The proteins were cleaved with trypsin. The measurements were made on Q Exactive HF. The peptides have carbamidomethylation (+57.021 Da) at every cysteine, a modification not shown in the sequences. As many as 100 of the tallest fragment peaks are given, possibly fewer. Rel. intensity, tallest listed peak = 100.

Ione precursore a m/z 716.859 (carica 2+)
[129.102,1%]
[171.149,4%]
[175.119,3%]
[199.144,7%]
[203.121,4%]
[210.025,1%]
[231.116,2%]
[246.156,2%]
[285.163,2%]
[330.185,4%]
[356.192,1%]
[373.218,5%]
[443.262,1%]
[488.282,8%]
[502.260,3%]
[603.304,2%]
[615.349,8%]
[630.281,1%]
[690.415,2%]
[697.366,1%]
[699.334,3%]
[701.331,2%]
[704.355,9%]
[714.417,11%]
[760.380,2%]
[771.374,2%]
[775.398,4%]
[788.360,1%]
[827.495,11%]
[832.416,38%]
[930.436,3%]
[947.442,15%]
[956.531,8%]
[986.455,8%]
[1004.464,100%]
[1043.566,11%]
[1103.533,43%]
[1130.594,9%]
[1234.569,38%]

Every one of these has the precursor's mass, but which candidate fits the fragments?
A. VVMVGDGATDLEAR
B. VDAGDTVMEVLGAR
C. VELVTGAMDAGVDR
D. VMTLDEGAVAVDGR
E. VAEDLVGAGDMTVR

A

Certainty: 99%
Fragment ions:
- y1, 175.119
- y2, 246.156
- y4, 488.282
- y5, 603.304
- y6, 704.355
- y7, 775.398
- y8, 832.416
- y9, 947.442
- y10, 1004.464
- y11, 1103.533
- y12, 1234.569
- b2, 199.144
- b3, 330.185
- y10-H2O, 986.455
- a2, 171.149
- internal VM-CO, 203.121
- internal VM, 231.116